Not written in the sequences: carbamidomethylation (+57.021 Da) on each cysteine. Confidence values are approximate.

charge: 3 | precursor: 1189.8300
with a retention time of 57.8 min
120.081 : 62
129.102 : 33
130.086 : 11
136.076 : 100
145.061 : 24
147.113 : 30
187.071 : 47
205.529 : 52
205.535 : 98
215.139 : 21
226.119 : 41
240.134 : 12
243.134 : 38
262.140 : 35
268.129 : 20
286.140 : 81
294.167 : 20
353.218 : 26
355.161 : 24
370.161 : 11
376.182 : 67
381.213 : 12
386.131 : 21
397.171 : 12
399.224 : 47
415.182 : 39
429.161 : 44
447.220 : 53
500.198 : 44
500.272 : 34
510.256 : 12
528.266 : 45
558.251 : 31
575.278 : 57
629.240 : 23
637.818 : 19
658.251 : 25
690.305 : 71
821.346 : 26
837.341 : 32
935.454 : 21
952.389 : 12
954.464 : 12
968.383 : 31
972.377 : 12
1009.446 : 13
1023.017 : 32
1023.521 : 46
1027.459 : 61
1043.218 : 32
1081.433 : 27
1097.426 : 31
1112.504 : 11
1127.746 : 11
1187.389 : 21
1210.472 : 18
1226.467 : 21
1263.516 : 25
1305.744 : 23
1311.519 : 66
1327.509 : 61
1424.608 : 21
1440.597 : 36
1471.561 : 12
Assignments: y1-H2O 129.102; y1-NH3 130.086; y1 147.113; b2 187.071; internal IT 215.139; internal PQ 226.119; internal IE 243.134; y2 262.140; b3-H2O 268.129; b3 286.140; internal PQE 355.161; y3 376.182; b4-H2O 381.213; b4 399.224; internal PDTD 429.161; y4 447.220; internal PDTDA 500.198; a5 500.272; b5-H2O 510.256; b5 528.266; y5-NH3 558.251; y5 575.278; internal PQEMGD 658.251; y6 690.305; y7 821.346; y8 968.383; b10-H2O 1009.446; b10 1027.459; y9 1097.426; y10 1226.467; y11-CH4SO 1263.516; y11 1327.509; y12 1440.597
Proposed peptides: {"EGVIEPDTDAPQEMGDENAEITEEM(+15.99)MDQANDK": 0.50, "EGVIEPDTDAPQEM(+15.99)GDENAEITEEMMDQANDK": 0.30, "EGVIEPDTDAPQEMGDENAEITEEMM(+15.99)DQANDK": 0.20}
The peaks do not settle the modification site.
From protein: Hsc70-interacting protein (ST13, P50502) | Position in protein: 86-117 | Taxon: Homo sapiens | Neutral mass: 3566.468 Da

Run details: The sample originates from Homo sapiens. Sample details: strain: HEK293; material: cells; method: SILAC labelling; fraction: 05. The proteins underwent trypsin digestion. Note that fragmentation was by HCD.